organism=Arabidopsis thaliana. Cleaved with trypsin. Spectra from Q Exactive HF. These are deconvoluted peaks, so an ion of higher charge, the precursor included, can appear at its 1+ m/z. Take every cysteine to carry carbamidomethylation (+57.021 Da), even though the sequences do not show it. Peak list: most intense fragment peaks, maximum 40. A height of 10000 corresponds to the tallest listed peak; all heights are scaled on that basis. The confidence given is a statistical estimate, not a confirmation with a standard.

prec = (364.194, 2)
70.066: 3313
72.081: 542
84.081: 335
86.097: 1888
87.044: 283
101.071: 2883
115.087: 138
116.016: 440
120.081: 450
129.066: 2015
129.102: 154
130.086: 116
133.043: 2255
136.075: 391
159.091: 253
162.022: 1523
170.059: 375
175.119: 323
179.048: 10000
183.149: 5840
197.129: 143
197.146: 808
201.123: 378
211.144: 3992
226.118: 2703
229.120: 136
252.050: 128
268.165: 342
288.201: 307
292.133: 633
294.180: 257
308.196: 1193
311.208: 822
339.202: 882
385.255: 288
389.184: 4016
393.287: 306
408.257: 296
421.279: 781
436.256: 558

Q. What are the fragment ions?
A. 179.048: y1 | 292.133: y2 | 389.184: y3 | 129.066: b2 | 226.118: b3 | 339.202: b4 | 436.256: b5 | 101.071: a2 | 311.208: a4 | 408.257: a5 | 183.149: internal-PI-CO | 211.144: internal-PI | 308.196: internal-PIP | 421.279: internal-PIPI | 70.066: Imm-P | 86.097: Imm-L/I | 133.043: Imm-C(cam)

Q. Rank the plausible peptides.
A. GAPIPIC (prob. 0.95)

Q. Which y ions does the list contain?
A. y1, y2 and y3.